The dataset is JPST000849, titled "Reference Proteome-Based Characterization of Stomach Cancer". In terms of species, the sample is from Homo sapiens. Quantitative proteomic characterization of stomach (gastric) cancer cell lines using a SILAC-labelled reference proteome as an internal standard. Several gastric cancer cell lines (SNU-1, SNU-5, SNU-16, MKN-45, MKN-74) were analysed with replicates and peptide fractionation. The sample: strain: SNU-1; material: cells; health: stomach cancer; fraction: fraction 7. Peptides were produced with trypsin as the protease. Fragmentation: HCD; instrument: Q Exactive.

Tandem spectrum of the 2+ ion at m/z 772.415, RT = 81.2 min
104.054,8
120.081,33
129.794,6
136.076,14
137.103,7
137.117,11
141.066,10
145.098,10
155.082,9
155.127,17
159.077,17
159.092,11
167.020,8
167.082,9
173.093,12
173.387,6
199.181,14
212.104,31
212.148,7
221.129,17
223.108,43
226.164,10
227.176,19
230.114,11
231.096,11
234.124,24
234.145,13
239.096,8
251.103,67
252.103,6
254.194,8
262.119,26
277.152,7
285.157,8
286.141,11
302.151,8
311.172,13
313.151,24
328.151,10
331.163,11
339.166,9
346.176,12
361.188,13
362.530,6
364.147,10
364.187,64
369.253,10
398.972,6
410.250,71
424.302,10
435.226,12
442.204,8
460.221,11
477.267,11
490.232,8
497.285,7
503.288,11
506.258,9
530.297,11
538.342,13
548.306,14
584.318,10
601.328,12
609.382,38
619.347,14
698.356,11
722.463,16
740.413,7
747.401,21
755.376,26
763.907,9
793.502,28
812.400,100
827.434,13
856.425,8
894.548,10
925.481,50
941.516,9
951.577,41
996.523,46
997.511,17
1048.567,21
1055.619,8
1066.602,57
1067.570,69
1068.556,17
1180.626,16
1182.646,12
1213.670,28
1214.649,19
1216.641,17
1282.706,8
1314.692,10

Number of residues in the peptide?
16 residues in total.

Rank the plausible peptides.
GTATFDGTAIANAVVK[Label:13C(6)15N(2)]
Certainty: 0.99

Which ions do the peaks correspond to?
120.081 Imm-F
137.117 y1-18
141.066 b2-18
155.127 y1
159.077 b2
212.104 b3-18
230.114 b3
254.194 y2
285.157 int(NAV)
313.151 b4-18
331.163 b4
424.302 y4
460.221 b5-18
538.342 y5
609.382 y6
722.463 y7
763.907 prec-17^2
793.502 y8
894.548 y9
951.577 y10
1066.602 y11
1213.670 y12
1314.692 y13

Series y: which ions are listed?
y1, y2, y4, y5, y6, y7, y8, y9, y10, y11, y12 and y13.

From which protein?
DNA mismatch repair protein Msh6 (MSH6, P52701), residues 1218 to 1233.